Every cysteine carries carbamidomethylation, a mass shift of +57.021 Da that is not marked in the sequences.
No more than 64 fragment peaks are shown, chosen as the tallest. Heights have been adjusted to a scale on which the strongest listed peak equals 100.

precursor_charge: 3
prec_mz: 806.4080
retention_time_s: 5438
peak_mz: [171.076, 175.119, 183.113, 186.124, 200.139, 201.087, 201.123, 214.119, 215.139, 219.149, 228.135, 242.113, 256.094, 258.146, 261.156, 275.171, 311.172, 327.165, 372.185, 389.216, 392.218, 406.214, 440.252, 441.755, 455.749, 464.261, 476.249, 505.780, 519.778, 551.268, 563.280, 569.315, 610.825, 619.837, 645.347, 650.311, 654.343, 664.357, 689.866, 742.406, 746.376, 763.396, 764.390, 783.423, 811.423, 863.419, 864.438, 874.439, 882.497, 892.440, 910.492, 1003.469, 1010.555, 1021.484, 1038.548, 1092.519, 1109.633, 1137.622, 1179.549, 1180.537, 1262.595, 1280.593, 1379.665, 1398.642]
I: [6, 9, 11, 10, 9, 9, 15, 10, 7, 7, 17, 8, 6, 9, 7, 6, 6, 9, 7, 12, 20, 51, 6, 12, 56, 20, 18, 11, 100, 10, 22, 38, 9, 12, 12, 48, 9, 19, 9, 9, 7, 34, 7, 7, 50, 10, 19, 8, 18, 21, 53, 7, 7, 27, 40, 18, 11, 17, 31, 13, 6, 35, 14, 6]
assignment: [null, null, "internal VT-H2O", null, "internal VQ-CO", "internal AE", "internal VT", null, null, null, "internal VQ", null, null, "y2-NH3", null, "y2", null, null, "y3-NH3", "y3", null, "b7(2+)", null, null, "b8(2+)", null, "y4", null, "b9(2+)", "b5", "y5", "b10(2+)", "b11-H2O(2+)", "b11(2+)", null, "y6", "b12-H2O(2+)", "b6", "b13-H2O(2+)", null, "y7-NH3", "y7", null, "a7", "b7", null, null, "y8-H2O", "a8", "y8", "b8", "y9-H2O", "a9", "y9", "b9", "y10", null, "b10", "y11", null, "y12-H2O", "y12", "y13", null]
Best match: AHRGELFVQVTSAEELSSSNQK (confidence 99%)
PTMs: none; Chemical formula: C102H165N31O37; Error: +1.6 ppm; Matched intensity: 79%; Cleavages seen: 16 of 21; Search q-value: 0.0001; Protein: Oligomycin sensitivity conferral protein (atp-3, Q7JNG1); Precursor neutral mass: 2416.202 Da; Residues the ladder does not order: A1-E5, Q21-K22

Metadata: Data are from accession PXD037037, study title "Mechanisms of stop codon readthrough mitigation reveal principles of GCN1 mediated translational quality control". Species listed for the study: Caenorhabditis elegans and Homo sapiens. Protease: trypsin. Acquisition details: instrument Q Exactive HF, fragmentation HCD.